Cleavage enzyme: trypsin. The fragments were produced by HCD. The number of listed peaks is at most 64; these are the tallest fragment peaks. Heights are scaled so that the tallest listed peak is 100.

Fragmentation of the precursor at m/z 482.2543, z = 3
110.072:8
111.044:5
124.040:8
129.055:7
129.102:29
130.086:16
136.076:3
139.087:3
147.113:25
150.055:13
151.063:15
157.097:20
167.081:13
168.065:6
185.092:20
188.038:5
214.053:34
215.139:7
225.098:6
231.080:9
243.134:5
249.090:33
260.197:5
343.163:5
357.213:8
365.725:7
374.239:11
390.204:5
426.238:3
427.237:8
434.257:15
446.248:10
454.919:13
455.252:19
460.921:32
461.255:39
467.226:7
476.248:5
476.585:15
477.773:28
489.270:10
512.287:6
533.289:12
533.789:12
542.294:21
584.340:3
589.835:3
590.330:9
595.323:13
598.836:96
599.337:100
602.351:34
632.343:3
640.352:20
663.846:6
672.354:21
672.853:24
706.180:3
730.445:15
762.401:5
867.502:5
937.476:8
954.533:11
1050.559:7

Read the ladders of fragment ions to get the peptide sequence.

A neutral mass of 1443.741 Da follows from the precursor at m/z 482.2543 with charge 3+.

Stepping through the y ions from the C-terminus, beginning from water plus a proton (19.018):
y1 147.113: +128.095 = K
y2 260.197: +113.084 = L/I
y3 374.239: +114.042 = N
y4 489.270: +115.031 = D
y5 602.351: +113.081 = L/I
y6 730.445: +128.094 = K
y7 867.502: +137.057 = H
y8 954.533: +87.031 = S
What remains between the final y ion and the whole peptide (MH+)? 490.22 = an open gap

The steps fix <490.22>SHKLDNLK, where a mass stands for residues that they leave open. Mass does not tell L from I, so L stands for either.

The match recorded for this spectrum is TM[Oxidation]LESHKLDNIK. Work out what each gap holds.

490.22 = TM[Oxidation]LE (calculated 490.210)
Whole peptide: calculated 1443.739 Da, measured 1443.741.

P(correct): 99%
Matched peaks:
m/z 110.072: imm(H)
m/z 129.102: y1-H2O
m/z 130.086: y1-NH3
m/z 147.113: y1
m/z 185.092: b2-CH4SO
m/z 215.139: internal-LE-CO
m/z 225.098: internal-SH
m/z 231.080: b2-H2O
m/z 243.134: internal-LE
m/z 249.090: b2
m/z 260.197: y2
m/z 343.163: internal-LDN
m/z 357.213: y3-NH3
m/z 365.725: y6²⁺
m/z 374.239: y3
m/z 434.257: y7²⁺
m/z 460.921: prec-CH4SO³⁺
m/z 461.255: prec-CH4SO³⁺ iso1
m/z 467.226: internal-LESH
m/z 476.248: prec-H2O³⁺
m/z 477.773: y8²⁺
m/z 489.270: y4
m/z 533.289: y9-H2O²⁺
m/z 533.789: y9-H2O²⁺ iso1
m/z 542.294: y9²⁺
m/z 584.340: y5-H2O
m/z 589.835: y10-H2O²⁺
m/z 598.836: y10²⁺
m/z 599.337: y10²⁺ iso1
m/z 602.351: y5
m/z 640.352: y11-CH4SO²⁺
m/z 663.846: y11-NH3²⁺
m/z 672.354: y11²⁺
m/z 672.853: y11²⁺ iso1
m/z 730.445: y6
m/z 867.502: y7
m/z 954.533: y8